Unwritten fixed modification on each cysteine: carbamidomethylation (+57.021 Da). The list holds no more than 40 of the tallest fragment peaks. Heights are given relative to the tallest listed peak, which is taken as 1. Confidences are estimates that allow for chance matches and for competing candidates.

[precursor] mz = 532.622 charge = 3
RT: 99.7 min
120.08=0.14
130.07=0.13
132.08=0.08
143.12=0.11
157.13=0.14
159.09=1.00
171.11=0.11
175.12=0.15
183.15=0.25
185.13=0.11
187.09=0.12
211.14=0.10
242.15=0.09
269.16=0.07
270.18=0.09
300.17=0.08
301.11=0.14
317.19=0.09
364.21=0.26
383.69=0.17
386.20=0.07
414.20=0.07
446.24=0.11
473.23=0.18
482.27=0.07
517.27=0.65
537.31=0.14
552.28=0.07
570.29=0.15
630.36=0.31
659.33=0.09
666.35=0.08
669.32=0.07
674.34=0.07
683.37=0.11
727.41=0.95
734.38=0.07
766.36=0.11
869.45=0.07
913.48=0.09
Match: AGGDIGVLWPIAEAAR (firm, 99%)
Modifications: none
Chemical formula: C72H114N20O21
Calculated mass: 1594.8467 Da
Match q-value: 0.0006
Fragment matches:
120.08=0.14 <?>
130.07=0.13 <?>
132.08=0.08 <?>
143.12=0.11 <IG-CO internal>
157.13=0.14 <IA-CO internal>
159.09=1.00 <Imm-W>
171.11=0.11 <IG internal>
175.12=0.15 <y1>
183.15=0.25 <PI-CO internal>
185.13=0.11 <IA internal>
187.09=0.12 <?>
211.14=0.10 <PI internal>
242.15=0.09 <?>
269.16=0.07 <?>
270.18=0.09 <IGV internal>
300.17=0.08 <y3-NH3>
301.11=0.14 <b4>
317.19=0.09 <y3>
364.21=0.26 <y7²⁺>
383.69=0.17 <?>
386.20=0.07 <a5>
414.20=0.07 <b5>
446.24=0.11 <y4>
473.23=0.18 <?>
482.27=0.07 <?>
517.27=0.65 <y5>
537.31=0.14 <?>
552.28=0.07 <b7-H2O>
570.29=0.15 <b7>
630.36=0.31 <y6>
659.33=0.09 <?>
666.35=0.08 <?>
669.32=0.07 <?>
674.34=0.07 <?>
683.37=0.11 <b8>
727.41=0.95 <y7>
734.38=0.07 <?>
766.36=0.11 <?>
869.45=0.07 <b9>
913.48=0.09 <y8>

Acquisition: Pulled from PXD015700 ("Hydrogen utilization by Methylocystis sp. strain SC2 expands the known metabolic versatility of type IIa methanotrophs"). The sample originates from Methylocystis hydrogenophila. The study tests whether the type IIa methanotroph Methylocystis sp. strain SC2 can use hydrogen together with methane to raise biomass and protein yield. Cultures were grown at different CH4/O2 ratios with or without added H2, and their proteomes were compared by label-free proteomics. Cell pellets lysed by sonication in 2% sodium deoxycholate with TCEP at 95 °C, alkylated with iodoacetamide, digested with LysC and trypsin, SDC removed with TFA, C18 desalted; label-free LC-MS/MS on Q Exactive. Cleaved with trypsin. Measured on Q Exactive.